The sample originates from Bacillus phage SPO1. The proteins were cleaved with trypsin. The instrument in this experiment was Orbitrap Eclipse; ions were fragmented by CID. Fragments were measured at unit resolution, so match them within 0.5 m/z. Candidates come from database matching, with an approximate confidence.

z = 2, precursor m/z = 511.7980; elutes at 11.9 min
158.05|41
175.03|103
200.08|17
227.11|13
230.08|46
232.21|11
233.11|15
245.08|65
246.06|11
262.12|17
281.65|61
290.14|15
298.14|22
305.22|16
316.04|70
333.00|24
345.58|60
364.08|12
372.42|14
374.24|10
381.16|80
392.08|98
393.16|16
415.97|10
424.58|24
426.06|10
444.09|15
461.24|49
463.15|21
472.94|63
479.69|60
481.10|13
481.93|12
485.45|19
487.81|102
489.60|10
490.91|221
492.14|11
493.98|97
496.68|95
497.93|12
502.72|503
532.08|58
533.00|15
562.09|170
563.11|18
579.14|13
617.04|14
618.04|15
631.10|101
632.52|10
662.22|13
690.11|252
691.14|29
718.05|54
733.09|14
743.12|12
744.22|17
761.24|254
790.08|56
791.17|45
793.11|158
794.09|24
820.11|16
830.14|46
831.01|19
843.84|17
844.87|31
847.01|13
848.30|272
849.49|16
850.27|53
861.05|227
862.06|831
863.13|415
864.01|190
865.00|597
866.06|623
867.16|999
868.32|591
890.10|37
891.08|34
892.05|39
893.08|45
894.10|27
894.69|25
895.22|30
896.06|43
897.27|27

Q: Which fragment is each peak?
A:
175.03: y1 +R
333.00: y3 +AS
532.08: y5 +AQ
631.10: y6 +V
392.08: b1 +(+304.21)-S
490.91: b2 +V
562.09: b3 +A
690.11: b4 +Q
761.24: b5 +A
848.30: b6 +S
830.14: b6-H2O
463.15: a2
502.72: precursor-H2O(2+)
393.16: b1 isotope
533.00: y5 isotope
563.11: b3 isotope
691.14: b4 isotope
831.01: b6-H2O isotope
849.49: b6 isotope

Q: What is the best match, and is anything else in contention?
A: (+304.21)-SVAQASR - very strong, 99%